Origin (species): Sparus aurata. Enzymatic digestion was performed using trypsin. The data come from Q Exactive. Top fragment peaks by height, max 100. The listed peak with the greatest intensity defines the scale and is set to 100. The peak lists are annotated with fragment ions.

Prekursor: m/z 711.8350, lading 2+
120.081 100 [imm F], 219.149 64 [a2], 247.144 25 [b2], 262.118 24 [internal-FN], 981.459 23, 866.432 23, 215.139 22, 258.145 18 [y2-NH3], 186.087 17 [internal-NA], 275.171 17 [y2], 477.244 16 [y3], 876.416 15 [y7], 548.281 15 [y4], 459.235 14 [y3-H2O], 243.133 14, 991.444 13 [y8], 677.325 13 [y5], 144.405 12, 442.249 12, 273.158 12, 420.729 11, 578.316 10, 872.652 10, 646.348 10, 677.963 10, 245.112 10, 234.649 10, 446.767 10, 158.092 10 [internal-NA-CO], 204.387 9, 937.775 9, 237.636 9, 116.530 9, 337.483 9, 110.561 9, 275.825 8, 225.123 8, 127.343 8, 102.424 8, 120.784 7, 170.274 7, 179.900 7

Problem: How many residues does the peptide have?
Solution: Residue count: 12.

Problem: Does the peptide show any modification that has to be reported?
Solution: Yes. Modification list: oxidation on W10.

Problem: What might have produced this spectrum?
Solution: {"VFNADAQEAW(ox)QK": "probable"}

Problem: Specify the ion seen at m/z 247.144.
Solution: The peak at m/z 247.144 is b2: the first 2 residues (VF), charge 1+.

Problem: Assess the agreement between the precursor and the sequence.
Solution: m/z calculated: 711.8360. Resulting error: -1.5 ppm.

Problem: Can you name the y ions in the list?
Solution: y2, y3, y4, y5, y7 and y8.